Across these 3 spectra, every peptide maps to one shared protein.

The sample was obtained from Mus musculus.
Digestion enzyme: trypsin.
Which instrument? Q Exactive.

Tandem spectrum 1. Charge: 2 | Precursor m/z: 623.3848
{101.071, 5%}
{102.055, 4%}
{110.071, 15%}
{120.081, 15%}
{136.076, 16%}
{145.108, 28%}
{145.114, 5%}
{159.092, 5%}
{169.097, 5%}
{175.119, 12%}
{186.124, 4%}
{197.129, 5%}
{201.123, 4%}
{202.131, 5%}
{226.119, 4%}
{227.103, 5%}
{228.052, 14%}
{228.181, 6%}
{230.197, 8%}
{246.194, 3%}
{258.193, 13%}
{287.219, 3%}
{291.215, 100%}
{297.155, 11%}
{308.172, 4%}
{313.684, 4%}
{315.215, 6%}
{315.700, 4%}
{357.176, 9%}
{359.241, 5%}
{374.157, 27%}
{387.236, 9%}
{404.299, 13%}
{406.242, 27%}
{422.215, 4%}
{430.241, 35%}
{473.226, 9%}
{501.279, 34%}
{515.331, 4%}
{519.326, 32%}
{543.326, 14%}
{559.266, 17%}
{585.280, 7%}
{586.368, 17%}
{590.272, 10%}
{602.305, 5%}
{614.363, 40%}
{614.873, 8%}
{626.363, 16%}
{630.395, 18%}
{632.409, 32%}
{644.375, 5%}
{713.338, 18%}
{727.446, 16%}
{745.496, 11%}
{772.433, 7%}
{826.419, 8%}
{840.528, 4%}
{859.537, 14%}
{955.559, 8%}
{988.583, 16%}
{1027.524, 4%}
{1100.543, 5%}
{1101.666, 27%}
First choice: [+144.1021]-LENLLLDK[+144.1021], probability 0.99
Annotated peaks: 291.215 y1 | 614.363 b4 | 501.279 b3 | 632.409 y4 | 519.326 y3 | 145.108 tag ion | 406.242 y2 | 586.368 a4 | 988.583 y7 | 727.446 b5 | 859.537 y6 | 258.193 b1 | 745.496 y5 | 387.236 b2 | 357.176 int ENL | 230.197 a1 | 614.873 prec-NH3(2+) | 955.559 b7 | 359.241 a2 | 102.055 Imm-E | 840.528 b6

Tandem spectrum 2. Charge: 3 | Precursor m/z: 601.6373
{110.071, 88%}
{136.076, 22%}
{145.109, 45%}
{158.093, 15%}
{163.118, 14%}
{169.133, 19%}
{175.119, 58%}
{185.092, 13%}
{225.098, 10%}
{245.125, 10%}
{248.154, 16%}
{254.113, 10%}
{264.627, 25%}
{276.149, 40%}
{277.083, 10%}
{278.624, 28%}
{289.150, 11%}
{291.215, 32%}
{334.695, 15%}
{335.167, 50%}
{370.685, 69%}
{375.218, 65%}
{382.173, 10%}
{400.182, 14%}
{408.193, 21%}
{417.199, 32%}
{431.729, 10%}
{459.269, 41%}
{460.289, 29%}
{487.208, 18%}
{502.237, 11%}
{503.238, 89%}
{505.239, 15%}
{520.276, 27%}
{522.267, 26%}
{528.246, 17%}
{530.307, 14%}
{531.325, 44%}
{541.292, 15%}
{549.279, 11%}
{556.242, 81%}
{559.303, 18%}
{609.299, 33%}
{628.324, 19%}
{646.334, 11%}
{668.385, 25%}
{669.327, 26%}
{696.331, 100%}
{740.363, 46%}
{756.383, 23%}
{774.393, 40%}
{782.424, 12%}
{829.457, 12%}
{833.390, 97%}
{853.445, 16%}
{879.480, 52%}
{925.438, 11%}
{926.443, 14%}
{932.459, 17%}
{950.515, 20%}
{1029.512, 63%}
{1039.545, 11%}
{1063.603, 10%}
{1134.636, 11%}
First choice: [+144.1021]-MVPSSQPVHSSPSYR, probability 0.99
Annotated peaks: 696.331 y6 | 833.390 y7 | 110.071 Imm-H | 375.218 b2 | 1029.512 y9 | 175.119 y1 | 145.109 tag ion | 774.393 b6 | 276.149 b1 | 609.299 y5 | 417.199 y7(2+) | 522.267 y4 | 756.383 b6-H2O | 136.076 Imm-Y | 628.324 b5-H2O | 559.303 b4 | 932.459 y8 | 248.154 a1 | 541.292 b4-H2O | 505.239 y4-NH3 | 158.093 y1-NH3 | 400.182 int PSSQ | 185.092 int PS | 646.334 b5 | 225.098 int HS

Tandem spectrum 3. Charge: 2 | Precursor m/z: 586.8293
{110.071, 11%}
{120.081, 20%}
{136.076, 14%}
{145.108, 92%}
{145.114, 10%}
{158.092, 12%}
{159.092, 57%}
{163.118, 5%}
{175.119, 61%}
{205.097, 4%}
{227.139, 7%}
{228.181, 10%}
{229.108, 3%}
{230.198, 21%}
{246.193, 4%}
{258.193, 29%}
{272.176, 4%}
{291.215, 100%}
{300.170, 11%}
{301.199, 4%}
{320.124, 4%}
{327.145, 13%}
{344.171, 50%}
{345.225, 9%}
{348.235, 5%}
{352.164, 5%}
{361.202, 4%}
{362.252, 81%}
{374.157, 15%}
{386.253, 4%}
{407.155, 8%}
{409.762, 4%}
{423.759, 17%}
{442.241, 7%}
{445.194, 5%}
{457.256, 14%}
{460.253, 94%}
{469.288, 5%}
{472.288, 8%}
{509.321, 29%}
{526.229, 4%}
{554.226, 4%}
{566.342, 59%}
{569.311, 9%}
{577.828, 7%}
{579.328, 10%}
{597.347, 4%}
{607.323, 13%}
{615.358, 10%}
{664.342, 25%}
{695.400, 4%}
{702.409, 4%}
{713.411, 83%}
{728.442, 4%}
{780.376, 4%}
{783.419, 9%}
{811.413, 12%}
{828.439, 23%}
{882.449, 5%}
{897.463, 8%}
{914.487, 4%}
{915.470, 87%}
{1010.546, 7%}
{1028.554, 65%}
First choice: [+144.1021]-ISDFGFAK[+144.1021], probability 0.99
Annotated peaks: 291.215 y1 | 460.253 b3 | 145.108 tag ion | 915.470 y7 | 713.411 y5 | 362.252 y2 | 566.342 y4 | 509.321 y3 | 258.193 b1 | 664.342 b5 | 828.439 y6 | 230.198 a1 | 120.081 Imm-F | 607.323 b4 | 811.413 b6 | 579.328 a4 | 783.419 a6 | 345.225 b2 | 897.463 y7-H2O | 407.155 int SDFG | 577.828 prec-H2O(2+) | 442.241 b3-H2O | 352.164 int FGF | 882.449 b7 | 205.097 int FG | 320.124 int DFG

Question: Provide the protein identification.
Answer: Testis-specific serine/threonine-protein kinase 4 (Tssk4, Q9D411).

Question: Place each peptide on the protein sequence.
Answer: LENLLLDK (151-158), ISDFGFAK (164-171), MVPSSQPVHSSPSYR (172-186).

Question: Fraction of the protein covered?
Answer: 31 of 328 residues covered (9%).